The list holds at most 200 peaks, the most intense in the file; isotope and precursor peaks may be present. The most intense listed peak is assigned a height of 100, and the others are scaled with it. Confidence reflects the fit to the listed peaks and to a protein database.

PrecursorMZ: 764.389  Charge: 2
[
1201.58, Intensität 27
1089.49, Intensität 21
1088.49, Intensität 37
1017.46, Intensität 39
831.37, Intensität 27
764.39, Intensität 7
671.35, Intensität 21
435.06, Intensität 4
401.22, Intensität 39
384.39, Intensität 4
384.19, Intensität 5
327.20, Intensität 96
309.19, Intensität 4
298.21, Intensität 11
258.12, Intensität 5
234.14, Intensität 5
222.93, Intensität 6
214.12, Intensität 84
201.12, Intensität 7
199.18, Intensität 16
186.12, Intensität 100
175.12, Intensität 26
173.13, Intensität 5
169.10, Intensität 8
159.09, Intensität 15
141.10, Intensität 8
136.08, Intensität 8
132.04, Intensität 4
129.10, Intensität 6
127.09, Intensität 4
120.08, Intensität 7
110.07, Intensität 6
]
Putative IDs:
  NVLIAWC(cam)GGGVPER (0.99)
Cleavages seen: 8 of 13; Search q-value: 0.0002; Protein match: Uncharacterized protein (SMACR_08461, A0A8S8ZEN4); Protein's organism: Sordaria macrospora; Precursor neutral mass: 1526.763 Da; Residues the ladder does not order: N1-V2, G8-V11, P12-E13
Fragment assignments: 159.09 immonium W, 175.12 y1, 186.12 a2, 214.12 b2, 258.12 int AW, 309.19 b3-H2O, 327.20 b3, 384.19 y3-NH3, 401.22 y3, 671.35 y7, 764.39 parent++, 831.37 y8, 1017.46 y9, 1088.49 y10, 1201.58 y11

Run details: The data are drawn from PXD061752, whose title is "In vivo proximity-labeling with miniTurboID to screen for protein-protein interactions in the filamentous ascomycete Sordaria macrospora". The sample was prepared from Sordaria macrospora. The sample: material: mycelium, biotin affinity-enriched proteins; medium: Biomalt maize medium. Proteolysis was carried out with trypsin. Spectra from Q Exactive HF. Fragments with a clear isotope pattern were recalculated as singly charged ions.